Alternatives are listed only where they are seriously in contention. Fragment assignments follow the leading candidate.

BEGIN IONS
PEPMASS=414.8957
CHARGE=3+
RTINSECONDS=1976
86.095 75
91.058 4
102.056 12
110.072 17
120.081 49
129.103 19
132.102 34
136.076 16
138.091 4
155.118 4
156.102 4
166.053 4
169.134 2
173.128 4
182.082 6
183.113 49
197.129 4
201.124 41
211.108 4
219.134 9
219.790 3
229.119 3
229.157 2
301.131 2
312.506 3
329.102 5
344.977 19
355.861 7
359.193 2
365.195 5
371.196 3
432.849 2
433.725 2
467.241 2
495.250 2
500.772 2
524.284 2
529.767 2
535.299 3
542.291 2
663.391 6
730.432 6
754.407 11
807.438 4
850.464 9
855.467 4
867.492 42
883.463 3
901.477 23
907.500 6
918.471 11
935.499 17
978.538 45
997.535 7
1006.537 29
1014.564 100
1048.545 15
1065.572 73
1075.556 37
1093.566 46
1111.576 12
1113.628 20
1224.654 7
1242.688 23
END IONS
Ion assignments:
- Imm-L/I, 86.10
- a1, 102.06
- Imm-H, 110.07
- Imm-F, 120.08
- y1, 132.10
- a2, 201.12
- b2-18, 211.11
- y2, 219.13
- b2, 229.12
- y6, 730.43
- b6-18, 807.44
- y7-17, 850.46
- y7, 867.49
- b7-18, 935.50
- y8-17, 997.54
- b8-18, 1006.54
- y8, 1014.56
- b9-18, 1093.57
- b9, 1111.58
- y9, 1113.63
Shortlist:
* EVFHRRQASL 0.99
Chemical formula: C54H87N19O15
Calculated mass: 1241.6629 Da
Mass error: +1.9 ppm
Backbone bonds with an ion: 6 of 9
From protein: Guanine nucleotide exchange factor DBS (MCF2L, O15068)
Organism: Homo sapiens
Observed mass: 1241.665 Da
Order not fixed by the main ion series: R5-A8

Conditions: The sample under study is from Homo sapiens. Digestion enzyme: none used. Data acquired on orbitrap.